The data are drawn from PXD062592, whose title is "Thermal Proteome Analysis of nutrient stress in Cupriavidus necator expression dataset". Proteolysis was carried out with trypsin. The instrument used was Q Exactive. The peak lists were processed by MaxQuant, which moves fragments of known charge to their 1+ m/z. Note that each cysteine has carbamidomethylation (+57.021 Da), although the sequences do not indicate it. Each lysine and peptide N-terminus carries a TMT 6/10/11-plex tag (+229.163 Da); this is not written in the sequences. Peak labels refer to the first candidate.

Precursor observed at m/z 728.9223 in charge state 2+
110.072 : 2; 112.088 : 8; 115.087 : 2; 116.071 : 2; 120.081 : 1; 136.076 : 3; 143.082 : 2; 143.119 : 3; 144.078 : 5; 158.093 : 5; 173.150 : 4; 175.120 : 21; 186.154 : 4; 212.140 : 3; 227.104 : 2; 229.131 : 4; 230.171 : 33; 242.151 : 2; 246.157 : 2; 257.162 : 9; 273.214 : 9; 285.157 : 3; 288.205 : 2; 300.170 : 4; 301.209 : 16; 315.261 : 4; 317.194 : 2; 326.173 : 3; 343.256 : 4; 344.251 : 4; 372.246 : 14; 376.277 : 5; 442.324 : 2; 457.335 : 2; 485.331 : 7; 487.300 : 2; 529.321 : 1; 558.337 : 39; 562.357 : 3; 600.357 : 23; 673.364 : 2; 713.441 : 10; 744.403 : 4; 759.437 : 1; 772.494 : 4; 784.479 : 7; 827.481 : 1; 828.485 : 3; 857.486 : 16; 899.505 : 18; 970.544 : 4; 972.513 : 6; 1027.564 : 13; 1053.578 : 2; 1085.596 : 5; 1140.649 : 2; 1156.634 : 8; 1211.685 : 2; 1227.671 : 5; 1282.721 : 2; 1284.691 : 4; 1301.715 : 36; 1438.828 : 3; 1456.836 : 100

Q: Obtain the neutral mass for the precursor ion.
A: Mass (neutral) 1455.830 Da, computed as (m/z − 1.00728) × 2.

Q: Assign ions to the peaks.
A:
- y1 +R, 175.120
- y2 +A, 246.157
- y3 +A, 317.194
- y5 +GI, 487.300
- y6 +A, 558.337
- y7 +D, 673.364
- y8 +A, 744.403
- y9 +L, 857.486
- y10 +D, 972.513
- y11 +L, 1085.596
- y12 +A, 1156.634
- b1 +A, 301.209
- b2 +A, 372.246
- b3 +L, 485.331
- b4 +D, 600.357
- b5 +L, 713.441
- b6 +A, 784.479
- b7 +D, 899.505
- b8 +A, 970.544
- b9 +G, 1027.564
- b10 +I, 1140.649
- b11 +A, 1211.685
- b12 +A, 1282.721
- y1-NH3, 158.093
- y2-NH3, 229.131
- y3-NH3, 300.170
- a1, 273.214
- a2, 344.251
- a3, 457.335
- precursor, 1456.836
- int AA-CO, 115.087
- int AA, 143.082
- int AGI, 242.151
- imm(R-NH3), 112.088
- intact tag, 230.171

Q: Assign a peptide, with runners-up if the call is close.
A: AALDLADAGIAAR, 99%

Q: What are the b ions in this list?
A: b1, b2, b3, b4, b5, b6, b7, b8, b9, b10, b11 and b12.

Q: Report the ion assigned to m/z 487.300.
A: That's y5 at m/z 487.300, in other words the last 5 residues (GIAAR), charge 1+.

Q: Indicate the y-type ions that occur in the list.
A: y1, y2, y3, y5, y6, y7, y8, y9, y10, y11 and y12.

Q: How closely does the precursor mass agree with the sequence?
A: The mass error is +3.6 ppm, as the calculated m/z is 728.9197.